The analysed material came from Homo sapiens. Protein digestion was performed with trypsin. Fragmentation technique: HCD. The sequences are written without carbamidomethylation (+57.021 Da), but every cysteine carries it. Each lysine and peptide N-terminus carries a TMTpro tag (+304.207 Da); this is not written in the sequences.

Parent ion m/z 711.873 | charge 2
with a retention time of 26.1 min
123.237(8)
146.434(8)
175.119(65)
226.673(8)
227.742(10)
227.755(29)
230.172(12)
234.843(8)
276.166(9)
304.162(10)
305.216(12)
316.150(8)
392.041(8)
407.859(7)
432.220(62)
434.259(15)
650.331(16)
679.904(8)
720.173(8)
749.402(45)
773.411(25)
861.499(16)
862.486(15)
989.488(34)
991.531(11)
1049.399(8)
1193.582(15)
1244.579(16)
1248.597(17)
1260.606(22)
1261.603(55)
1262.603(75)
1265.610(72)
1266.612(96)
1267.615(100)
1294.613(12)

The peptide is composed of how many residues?
Number of residues: 10.

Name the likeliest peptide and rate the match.
ESEVLEGAER [0.99]

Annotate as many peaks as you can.
175.119  y1
304.162  y2
305.216  tag ion
316.150  int. SEV
432.220  y4
434.259  b1
650.331  b3
749.402  b4
773.411  y7
862.486  b5
989.488  y9
991.531  b6